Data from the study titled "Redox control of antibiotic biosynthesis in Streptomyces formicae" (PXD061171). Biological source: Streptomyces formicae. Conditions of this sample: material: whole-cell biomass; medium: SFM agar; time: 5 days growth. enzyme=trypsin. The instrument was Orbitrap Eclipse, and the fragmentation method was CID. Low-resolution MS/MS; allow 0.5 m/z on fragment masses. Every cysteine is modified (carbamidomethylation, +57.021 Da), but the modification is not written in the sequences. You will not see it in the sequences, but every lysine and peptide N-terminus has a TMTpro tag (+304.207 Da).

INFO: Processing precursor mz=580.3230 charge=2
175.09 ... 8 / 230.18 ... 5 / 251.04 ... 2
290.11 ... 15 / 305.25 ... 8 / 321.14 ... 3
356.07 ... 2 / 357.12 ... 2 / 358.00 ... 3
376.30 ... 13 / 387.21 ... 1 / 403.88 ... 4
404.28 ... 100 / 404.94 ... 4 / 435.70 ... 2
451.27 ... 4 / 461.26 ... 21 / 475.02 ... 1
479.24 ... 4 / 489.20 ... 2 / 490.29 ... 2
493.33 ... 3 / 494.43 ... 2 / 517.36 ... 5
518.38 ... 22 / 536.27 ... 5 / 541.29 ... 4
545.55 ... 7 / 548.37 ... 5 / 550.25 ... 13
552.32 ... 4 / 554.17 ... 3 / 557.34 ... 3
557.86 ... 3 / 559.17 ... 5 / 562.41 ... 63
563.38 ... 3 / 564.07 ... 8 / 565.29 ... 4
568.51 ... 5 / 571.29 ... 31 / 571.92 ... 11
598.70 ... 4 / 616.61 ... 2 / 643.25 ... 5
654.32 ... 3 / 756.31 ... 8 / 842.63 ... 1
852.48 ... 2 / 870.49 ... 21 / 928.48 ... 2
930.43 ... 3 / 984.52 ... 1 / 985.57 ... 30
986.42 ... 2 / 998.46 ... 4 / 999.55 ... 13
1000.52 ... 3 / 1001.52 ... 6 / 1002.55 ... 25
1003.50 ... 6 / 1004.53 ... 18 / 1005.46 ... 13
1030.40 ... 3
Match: VLHSEDR (good, 85%)
Modifications: only the fixed ones | Molecular formula: C43[13C]7H83N13[15N]2O16 | Matched intensity: 41% | Backbone bonds with an ion: 5 of 6 | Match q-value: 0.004 | Protein: Putative oxidoreductase (Putative secreted protein) (KY5_7082, A0A291QJV4) | Location: 232-238 | Species: Streptomyces formicae | Neutral mass: 1158.631 Da
Assignments:
| m/z | ion |
|---|---|
| 175.09 | y(1)+ |
| 290.11 | y(2)+ |
| 643.25 | y(5)+ |
| 756.31 | y(6)+ |
| 404.28 | b(1)+ |
| 517.36 | b(2)+ |
| 654.32 | b(3)+ |
| 870.49 | b(5)+ |
| 985.57 | b(6)+ |
| 852.48 | b(5)-H2O+ |
| 376.30 | a(1)+ |
| 571.29 | parent-H2O++ |
| 986.42 | b(6)+ 13C |